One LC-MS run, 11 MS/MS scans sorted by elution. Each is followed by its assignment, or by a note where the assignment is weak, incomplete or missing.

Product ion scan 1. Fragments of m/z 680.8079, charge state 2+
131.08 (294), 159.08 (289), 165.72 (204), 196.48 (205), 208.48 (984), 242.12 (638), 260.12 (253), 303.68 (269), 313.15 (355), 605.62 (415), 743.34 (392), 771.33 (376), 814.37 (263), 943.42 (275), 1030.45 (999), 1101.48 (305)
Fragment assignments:
  743.34 y7
  814.37 y8 +A
  943.42 y9 +T[+27.9949]
  1030.45 y10 +S
  1101.48 y11 +A
  159.08 b2 +SA
  260.12 b3 +T
  242.12 b3-H2O
  313.15 b4-H2O
  131.08 a2
Candidate sequences:
1) SATAST[+27.9949]AGGHTSER (speculative)
Precursor neutral mass: 1359.601 Da

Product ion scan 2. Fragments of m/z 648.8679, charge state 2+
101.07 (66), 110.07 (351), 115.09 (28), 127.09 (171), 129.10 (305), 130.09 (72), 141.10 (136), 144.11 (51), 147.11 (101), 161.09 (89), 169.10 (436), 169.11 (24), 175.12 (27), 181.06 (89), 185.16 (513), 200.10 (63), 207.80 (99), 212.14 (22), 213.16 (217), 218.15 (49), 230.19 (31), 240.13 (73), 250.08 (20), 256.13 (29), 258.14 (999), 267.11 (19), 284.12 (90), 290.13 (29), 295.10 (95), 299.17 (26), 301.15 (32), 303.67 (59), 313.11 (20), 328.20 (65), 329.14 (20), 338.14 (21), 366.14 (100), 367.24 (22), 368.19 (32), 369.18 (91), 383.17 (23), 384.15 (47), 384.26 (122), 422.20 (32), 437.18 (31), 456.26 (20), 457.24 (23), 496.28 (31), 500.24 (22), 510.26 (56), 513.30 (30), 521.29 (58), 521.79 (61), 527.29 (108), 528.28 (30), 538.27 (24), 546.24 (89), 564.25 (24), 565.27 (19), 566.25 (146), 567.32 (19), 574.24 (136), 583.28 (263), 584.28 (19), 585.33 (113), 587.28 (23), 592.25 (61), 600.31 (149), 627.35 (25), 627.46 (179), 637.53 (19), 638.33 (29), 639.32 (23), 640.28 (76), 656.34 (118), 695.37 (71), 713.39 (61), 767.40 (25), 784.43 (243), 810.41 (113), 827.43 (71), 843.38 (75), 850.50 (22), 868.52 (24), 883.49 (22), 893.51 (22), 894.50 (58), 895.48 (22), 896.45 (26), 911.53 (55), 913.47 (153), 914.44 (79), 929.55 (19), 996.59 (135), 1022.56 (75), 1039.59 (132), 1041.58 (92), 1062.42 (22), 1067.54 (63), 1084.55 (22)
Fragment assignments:
  161.09 y2 +AA
  258.14 y3 +P
  457.24 y5 +AQ
  585.33 y6 +K
  713.39 y7 +Q
  784.43 y8 +A
  913.47 y9 +E
  213.16 b2 +LV
  384.26 b3 +K[+43.0058]
  513.30 b4 +E
  911.53 b8
  456.26 b8 2+
  1039.59 b9 +Q
  240.13 y3-H2O
  368.19 y4-H2O
  767.40 y8-NH3
  896.45 y9-NH3
  1067.54 y10-NH3
  367.24 b3-NH3
  695.37 b6-NH3
  893.51 b8-H2O
  894.50 b8-NH3
  1022.56 b9-NH3
  185.16 a2
  328.20 AQK internal
  329.14 EAQ internal
  500.24 K[+43.0058]EAQ internal
  101.07 Q immonium
Candidate sequences:
1) LVK[+43.0058]EAQKAQPAA (good)
PTMs: carbamylation on K3
Precursor neutral mass: 1295.721 Da

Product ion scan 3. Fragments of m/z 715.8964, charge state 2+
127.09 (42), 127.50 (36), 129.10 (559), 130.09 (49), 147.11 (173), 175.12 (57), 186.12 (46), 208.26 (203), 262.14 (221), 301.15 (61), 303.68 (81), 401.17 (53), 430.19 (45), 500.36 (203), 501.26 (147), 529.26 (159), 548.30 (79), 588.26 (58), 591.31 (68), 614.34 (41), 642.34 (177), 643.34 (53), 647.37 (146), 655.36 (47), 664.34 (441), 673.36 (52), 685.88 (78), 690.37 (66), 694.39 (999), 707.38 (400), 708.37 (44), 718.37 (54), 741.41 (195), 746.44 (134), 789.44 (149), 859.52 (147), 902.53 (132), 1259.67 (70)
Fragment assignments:
  147.11 y1 +K
  262.14 y2 +D
  591.31 y5 +TGK[+43.0058]
  690.37 y6 +V
  789.44 y7 +V
  902.53 y8 +I
  186.12 b2 +KG
  301.15 b3 +D
  430.19 b4 +E
  529.26 b5 +V
  642.34 b6 +I
  741.41 b7 +V
  129.10 y1-H2O
  130.09 y1-NH3
  673.36 y6-NH3
  614.34 y11-H2O 2+
  643.34 y12-NH3 2+
  501.26 a5
  707.38 precursor-NH3 2+
Candidate sequences:
1) KGDEVIVVTGK[+43.0058]DK (good)
PTMs: carbamylation on K11
Precursor neutral mass: 1429.778 Da

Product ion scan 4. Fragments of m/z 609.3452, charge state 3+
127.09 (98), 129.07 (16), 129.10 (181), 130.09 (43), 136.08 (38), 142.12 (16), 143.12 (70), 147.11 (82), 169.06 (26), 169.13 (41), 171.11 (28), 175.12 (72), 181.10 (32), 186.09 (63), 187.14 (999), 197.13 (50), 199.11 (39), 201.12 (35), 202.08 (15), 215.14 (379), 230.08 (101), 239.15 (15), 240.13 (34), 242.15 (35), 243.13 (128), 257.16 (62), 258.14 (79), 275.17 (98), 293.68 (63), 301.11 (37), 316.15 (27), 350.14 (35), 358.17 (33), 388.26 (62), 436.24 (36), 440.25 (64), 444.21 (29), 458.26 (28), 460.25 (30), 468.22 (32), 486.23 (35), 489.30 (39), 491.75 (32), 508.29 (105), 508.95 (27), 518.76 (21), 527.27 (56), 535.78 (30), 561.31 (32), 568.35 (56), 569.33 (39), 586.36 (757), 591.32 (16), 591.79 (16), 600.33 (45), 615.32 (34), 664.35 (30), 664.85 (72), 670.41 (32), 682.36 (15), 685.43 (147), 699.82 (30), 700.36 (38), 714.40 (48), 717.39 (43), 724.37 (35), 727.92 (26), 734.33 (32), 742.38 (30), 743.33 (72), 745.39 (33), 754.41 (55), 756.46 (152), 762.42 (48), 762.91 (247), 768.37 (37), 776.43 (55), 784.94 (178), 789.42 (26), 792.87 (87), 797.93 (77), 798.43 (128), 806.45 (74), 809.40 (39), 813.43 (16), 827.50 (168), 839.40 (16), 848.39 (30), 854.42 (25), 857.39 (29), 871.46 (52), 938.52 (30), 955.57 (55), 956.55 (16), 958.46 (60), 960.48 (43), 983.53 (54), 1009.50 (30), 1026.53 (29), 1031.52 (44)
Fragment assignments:
  147.11 y1 +K
  275.17 y2 +Q
  388.26 y3 +L
  489.30 y4 +T
  586.36 y5 +P
  293.68 y5 2+
  685.43 y6 +V
  756.46 y7 +A
  827.50 y8 +A
  955.57 y9 +Q
  806.45 y14 2+
  215.14 b2 +TL
  444.21 b4 +ND
  700.36 b6 +KQ
  871.46 b7 +K[+43.0058]
  436.24 b7 2+
  535.78 b9 2+ +QA
  776.43 b14 2+
  129.10 y1-H2O
  130.09 y1-NH3
  257.16 y2-H2O
  258.14 y2-NH3
  568.35 y5-H2O
  569.33 y5-NH3
  938.52 y9-NH3
  797.93 y14-NH3 2+
  197.13 b2-H2O
  682.36 b6-H2O
  491.75 b8-NH3 2+
  527.27 b9-NH3 2+
  187.14 a2
  143.12 AV-CO internal
  171.11 AV internal
  181.10 PT-H2O internal
  199.11 PT internal
  202.08 ND-CO internal
  230.08 ND internal
  242.15 LQ internal
  358.17 NDK internal
  440.25 PTLQ internal
  486.23 NDKQ internal
  798.43 y14-NH3 2+ iso1
Candidate sequences:
1) TLNDKQK[+43.0058]QAAVPTLQK (good)
PTMs: carbamylation on K7
Precursor neutral mass: 1825.014 Da

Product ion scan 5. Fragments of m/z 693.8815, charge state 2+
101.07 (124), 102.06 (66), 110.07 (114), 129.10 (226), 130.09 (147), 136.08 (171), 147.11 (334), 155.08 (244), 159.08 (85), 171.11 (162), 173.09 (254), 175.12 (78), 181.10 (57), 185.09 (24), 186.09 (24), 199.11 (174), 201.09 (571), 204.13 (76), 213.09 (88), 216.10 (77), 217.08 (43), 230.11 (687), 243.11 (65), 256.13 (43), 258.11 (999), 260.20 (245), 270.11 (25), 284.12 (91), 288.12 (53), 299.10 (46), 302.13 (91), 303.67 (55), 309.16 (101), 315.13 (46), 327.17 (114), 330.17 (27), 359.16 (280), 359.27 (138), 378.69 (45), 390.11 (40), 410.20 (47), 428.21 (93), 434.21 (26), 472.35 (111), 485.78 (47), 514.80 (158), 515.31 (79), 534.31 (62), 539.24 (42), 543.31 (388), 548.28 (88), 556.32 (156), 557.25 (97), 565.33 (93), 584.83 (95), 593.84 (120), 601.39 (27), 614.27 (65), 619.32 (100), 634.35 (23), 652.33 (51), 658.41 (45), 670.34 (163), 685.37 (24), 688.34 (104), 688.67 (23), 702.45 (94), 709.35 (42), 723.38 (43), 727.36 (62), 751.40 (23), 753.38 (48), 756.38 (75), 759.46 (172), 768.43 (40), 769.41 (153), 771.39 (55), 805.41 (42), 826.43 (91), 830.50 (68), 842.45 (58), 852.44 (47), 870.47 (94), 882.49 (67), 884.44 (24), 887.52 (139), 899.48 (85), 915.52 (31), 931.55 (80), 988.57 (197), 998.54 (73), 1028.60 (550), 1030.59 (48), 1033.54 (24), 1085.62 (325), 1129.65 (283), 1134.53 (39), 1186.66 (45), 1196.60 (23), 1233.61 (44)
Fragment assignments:
  147.11 y1 +K
  260.20 y2 +I
  359.27 y3 +V
  472.35 y4 +I
  658.41 y5 +E[+57.0215]
  759.46 y6 +T
  887.52 y7 +Q
  988.57 y8 +T
  1085.62 y9 +P
  543.31 y9 2+
  593.84 y10 2+ +T
  201.09 b2 +AE
  302.13 b3 +T
  129.10 y1-H2O
  130.09 y1-NH3
  485.78 y8-H2O 2+
  534.31 y9-H2O 2+
  584.83 y10-H2O 2+
  284.12 b3-H2O
  173.09 a2
  685.37 precursor-NH3 2+
  309.16 PTQ-H2O internal
  327.17 PTQ internal
  428.21 TPTQ internal
  614.27 PTQTE[+57.0215] internal
  727.36 PTQTE[+57.0215]I internal
  101.07 Q immonium
  102.06 E immonium
Candidate sequences:
1) AETPTQTE[+57.0215]IVIK (tentative)
2) AE[+57.0215]TPTQTEIVIK (speculative)
3) [+57.0215]-AETPTQTEIVIK (speculative)
The fragments leave the site open.
Precursor neutral mass: 1385.748 Da

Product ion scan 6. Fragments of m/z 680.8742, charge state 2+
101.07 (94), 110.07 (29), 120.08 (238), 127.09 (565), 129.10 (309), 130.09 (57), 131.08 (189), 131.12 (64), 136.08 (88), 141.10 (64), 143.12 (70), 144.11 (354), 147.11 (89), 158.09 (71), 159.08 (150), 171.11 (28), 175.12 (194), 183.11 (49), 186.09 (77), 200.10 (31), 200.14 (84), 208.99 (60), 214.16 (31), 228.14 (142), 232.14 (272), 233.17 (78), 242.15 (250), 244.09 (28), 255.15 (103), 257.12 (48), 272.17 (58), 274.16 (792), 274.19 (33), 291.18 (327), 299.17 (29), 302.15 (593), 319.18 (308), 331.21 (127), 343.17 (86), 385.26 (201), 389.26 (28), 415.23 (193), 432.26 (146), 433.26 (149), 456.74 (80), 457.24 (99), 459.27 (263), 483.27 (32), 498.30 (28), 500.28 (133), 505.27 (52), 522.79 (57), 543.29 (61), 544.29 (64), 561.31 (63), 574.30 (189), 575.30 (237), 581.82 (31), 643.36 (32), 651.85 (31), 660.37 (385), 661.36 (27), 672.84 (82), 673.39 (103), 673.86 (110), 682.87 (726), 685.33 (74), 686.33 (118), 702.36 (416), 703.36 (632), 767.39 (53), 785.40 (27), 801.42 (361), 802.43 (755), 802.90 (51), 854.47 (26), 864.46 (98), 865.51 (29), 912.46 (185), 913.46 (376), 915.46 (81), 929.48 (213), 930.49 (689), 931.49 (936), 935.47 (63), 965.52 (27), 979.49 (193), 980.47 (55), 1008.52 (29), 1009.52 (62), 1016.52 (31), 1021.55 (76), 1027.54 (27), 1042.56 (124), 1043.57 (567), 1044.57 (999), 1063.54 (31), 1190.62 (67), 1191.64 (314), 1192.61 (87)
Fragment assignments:
  175.12 y1 +R
  232.14 y2 +G
  331.21 y3 +V
  459.27 y4 +Q
  574.30 y5 +D
  702.36 y6 +Q
  801.42 y7 +V
  929.48 y8 +Q
  1042.56 y9 +I
  319.18 b2 +K[+43.0058]F
  432.26 b3 +I
  158.09 y1-NH3
  685.33 y6-NH3
  343.17 y6-NH3 2+
  912.46 y8-NH3
  302.15 b2-NH3
  415.23 b3-NH3
  543.29 b4-NH3
  144.11 a1
  291.18 a2
  101.07 Q immonium
  120.08 F immonium
Candidate sequences:
1) K[+43.0058]FIQVQDQVGR (good)
PTMs: carbamylation on K1
Precursor neutral mass: 1359.734 Da

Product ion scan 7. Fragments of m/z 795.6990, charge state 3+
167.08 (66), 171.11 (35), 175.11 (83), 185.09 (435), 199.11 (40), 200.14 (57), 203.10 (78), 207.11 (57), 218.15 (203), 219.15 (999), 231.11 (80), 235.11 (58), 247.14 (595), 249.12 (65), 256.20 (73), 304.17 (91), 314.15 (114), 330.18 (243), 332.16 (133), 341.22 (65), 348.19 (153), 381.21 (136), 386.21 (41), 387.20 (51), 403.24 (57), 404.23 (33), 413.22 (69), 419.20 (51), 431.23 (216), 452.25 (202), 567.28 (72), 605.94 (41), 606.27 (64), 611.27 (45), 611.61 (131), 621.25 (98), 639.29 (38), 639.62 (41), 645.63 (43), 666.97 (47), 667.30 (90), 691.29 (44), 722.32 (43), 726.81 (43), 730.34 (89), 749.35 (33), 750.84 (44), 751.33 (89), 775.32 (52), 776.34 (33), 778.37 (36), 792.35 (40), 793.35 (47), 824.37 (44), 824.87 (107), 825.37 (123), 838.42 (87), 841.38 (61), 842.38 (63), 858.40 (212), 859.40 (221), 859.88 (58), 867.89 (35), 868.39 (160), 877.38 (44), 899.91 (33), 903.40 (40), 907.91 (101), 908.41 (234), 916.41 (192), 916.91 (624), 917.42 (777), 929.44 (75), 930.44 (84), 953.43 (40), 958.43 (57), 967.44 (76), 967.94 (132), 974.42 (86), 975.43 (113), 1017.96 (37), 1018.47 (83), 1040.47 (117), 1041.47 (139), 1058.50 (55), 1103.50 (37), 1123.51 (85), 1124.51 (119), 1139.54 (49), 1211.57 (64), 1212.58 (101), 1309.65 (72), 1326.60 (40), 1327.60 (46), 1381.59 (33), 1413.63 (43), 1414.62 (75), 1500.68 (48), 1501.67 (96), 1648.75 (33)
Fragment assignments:
  218.15 y2 +AK
  381.21 y3 +Y
  452.25 y4 +A
  567.28 y5 +D
  730.34 y6 +Y
  858.40 y7 +Q
  929.44 y8 +A
  247.14 b2 +VF
  1124.51 b10
  200.14 y2-H2O
  841.38 y7-NH3
  1040.47 y9-NH3
  219.15 a2
  842.38 y7-NH3 iso1
  859.40 y7 iso1
  930.44 y8 iso1
  1041.47 y9-NH3 iso1
Candidate sequences:
1) VFSTQAFNNDAMQAQYDAYAK as its M+2 isotope (tentative)
2) VFGTQQFQNDAMSAQYDAYAK as its M+2 isotope (speculative)
The evidence is split between these peptides.
Precursor neutral mass: 2384.075 Da (M+2 peak)

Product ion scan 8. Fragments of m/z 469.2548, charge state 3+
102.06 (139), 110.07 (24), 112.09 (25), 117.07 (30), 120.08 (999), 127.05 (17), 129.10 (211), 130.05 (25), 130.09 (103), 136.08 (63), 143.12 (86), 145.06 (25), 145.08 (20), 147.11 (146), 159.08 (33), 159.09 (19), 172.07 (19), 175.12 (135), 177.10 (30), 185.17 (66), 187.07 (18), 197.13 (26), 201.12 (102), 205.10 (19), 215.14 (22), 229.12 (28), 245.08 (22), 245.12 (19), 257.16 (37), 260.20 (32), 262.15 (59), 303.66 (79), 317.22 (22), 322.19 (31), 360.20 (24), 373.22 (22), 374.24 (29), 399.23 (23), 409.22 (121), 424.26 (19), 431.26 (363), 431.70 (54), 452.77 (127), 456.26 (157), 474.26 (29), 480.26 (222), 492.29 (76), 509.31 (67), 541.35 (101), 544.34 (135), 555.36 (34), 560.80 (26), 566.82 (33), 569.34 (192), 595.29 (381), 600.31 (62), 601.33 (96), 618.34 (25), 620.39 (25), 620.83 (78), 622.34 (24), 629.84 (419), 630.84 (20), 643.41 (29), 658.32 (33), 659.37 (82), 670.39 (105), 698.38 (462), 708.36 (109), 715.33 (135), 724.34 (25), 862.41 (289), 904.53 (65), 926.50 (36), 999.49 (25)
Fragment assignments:
  175.12 y1 +R
  262.15 y2 +S
  409.22 y3 +F
  480.26 y4 +A
  595.29 y5 +D
  708.36 y6 +I
  399.23 b3 +RIE
  456.26 b4 +G
  569.34 b5 +L
  698.38 b6 +E
  926.50 b8 +ID
  245.12 y2-NH3
  541.35 a5
  670.39 a6
  159.08 EG-CO internal
  187.07 EG internal
  201.12 ID-CO internal
  229.12 ID internal
  102.06 E immonium
  112.09 R-NH3 immonium
  120.08 F immonium
Candidate sequences:
1) RIEGLEIDAFSR (good)
PTMs: none
Precursor neutral mass: 1404.743 Da

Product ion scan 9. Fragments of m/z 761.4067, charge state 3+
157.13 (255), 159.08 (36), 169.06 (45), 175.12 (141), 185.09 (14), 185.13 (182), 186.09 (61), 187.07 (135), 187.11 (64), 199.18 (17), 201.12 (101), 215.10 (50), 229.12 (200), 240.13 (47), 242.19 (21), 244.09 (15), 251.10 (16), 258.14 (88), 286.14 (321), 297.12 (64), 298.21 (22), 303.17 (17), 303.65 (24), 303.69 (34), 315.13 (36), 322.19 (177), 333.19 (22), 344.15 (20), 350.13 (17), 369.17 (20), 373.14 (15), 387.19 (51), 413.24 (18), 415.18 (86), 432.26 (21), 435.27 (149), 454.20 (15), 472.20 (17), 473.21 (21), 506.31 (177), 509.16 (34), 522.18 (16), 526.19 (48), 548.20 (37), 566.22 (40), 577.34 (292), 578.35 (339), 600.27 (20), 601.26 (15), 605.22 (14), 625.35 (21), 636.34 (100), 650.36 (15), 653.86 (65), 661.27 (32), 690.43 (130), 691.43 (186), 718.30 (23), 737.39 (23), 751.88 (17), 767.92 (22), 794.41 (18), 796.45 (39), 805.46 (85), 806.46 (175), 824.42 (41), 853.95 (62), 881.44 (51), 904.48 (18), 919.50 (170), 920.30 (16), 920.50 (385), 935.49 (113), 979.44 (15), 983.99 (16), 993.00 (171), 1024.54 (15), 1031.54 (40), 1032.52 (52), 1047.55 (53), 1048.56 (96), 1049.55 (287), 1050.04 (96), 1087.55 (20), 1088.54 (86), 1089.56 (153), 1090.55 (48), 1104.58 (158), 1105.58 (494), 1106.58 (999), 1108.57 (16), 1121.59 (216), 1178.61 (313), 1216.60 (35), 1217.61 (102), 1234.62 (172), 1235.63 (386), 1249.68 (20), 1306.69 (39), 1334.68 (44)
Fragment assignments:
  175.12 y1 +R
  650.36 y6
  737.39 y7 +S
  824.42 y8 +S
  1024.54 y10 +SL
  1121.59 y11 +P
  1249.68 y12 +K
  625.35 y12 2+
  767.92 y15 2+ +ATL
  853.95 y16 2+ +D[+57.0215]
  935.49 y17 2+ +Y
  993.00 y18 2+ +D
  1049.55 y19 2+ +I
  185.13 b2 +AL
  298.21 b3 +I
  413.24 b4 +D
  919.50 y9-H2O
  983.99 y18-H2O 2+
  157.13 a2
  522.18 DYD[+57.0215]A internal
Candidate sequences:
1) ALIDYD[+57.0215]ATLKPSLSSAGFVTR (tentative)
2) ALIDYDATLK[+57.0215]PSLSSAGFVTR (speculative)
The fragments leave the site open.
Precursor neutral mass: 2281.198 Da

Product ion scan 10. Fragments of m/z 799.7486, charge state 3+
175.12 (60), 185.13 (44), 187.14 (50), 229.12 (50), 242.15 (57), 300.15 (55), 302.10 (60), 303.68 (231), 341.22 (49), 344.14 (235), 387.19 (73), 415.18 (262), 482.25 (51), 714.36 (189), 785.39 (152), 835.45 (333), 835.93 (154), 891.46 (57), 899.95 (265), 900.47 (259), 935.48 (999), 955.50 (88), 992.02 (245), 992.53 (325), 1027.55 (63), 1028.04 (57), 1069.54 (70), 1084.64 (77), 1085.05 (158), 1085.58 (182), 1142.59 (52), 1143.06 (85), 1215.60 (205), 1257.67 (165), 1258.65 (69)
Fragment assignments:
  175.12 y1 +R
  714.36 y6
  785.39 y7 +A
  955.50 y9 +GL
  1215.60 y11 +P[+15.9949]F
  835.45 y15 2+
  899.95 y16 2+ +E
  935.48 y17 2+ +A
  992.02 y18 2+ +I
  1027.55 y19 2+ +A
  1085.05 y20 2+ +D
  1142.59 y21 2+ +D
  229.12 b2 +LD
  344.14 b3 +D
  415.18 b4 +A
  1069.54 b10
  891.46 y16-NH3 2+
  387.19 a4
  185.13 AI internal
  242.15 GLA internal
  300.15 DAI internal
Candidate sequences:
1) LDDAIAEANRLP[+15.9949]FGLAGYAFTR (fair)
Precursor neutral mass: 2396.224 Da

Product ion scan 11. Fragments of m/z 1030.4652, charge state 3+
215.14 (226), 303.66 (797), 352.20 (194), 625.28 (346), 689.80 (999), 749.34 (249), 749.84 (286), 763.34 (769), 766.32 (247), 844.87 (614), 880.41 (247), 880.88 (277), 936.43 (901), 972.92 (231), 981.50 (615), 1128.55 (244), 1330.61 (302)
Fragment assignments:
  215.14 y2 +PV
  352.20 y3 +H
  981.50 y10
  1128.55 y11 +F
  1330.61 y13 +DS
  766.32 b6
  625.28 b11 2+
  689.80 b12 2+ +E
  763.34 b13 2+ +F
  844.87 b14 2+ +Y
Candidate sequences:
1) DFTQHHALP[+15.9949]ADEFYADSFTSAADLAHPV (speculative)
Precursor neutral mass: 3088.374 Da

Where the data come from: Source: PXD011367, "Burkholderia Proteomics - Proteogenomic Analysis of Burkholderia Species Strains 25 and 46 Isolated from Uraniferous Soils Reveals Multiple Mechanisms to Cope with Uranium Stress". Sample from Burkholderia sp. H5.7(2011). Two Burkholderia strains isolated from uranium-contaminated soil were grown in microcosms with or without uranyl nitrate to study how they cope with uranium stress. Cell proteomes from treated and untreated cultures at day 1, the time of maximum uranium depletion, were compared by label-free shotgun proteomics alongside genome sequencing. Conditions of this sample: strain: SRS-46; genome: SAMN08567954; material: cells; treatment: uranyl nitrate; dose: 1000 µM uranium; time: 1 day; medium: 4 M medium with 0.04% yeast extract. The protease used was trypsin. These spectra were measured on Q Exactive.